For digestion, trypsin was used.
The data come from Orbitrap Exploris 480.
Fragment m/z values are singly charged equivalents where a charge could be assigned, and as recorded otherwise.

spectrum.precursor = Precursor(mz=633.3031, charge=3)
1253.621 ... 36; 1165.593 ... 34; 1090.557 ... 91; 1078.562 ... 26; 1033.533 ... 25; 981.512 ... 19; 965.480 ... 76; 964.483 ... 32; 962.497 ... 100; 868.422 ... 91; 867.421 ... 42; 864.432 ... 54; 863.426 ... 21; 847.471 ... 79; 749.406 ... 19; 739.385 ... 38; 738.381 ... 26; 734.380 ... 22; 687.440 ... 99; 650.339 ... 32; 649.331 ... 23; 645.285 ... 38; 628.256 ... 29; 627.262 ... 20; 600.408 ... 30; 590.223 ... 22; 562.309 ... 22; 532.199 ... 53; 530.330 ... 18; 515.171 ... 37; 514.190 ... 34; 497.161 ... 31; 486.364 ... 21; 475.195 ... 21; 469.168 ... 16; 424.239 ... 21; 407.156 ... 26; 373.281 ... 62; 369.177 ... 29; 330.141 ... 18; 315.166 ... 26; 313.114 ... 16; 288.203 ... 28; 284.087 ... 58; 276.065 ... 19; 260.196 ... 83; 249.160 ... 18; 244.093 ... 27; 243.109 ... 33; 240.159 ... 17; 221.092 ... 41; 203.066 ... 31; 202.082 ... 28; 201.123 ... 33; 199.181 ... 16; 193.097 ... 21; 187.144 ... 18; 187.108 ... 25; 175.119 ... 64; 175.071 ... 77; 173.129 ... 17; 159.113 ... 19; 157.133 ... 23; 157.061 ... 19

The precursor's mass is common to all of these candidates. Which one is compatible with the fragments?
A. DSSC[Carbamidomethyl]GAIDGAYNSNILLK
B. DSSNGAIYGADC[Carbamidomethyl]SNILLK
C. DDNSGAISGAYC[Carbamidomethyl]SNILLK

B, i.e. DSSNGAIYGADC[Carbamidomethyl]SNILLK. Matched b and y ions: 7 for A, 15 for B and 8 for C.

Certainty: 0.99
Ion assignments: 260.196 y2, 373.281 y3, 187.144 y3++, 486.364 y4, 600.408 y5, 687.440 y6, 847.471 y7, 424.239 y7++, 962.497 y8, 1033.533 y9, 1090.557 y10, 1253.621 y11, 203.066 b2, 532.199 b6, 645.285 b7, 514.190 b6-H2O, 515.171 b6-NH3, 628.256 b7-NH3, 175.071 a2, 193.097 YG-CO internal, 202.082 SN internal, 221.092 YG internal, 243.109 NGA internal, 244.093 GAD internal, 276.065 DC[Carbamidomethyl] internal, 315.166 SNI internal, 330.141 SNGA internal, 407.156 YGAD internal, 475.195 C[Carbamidomethyl]SNI internal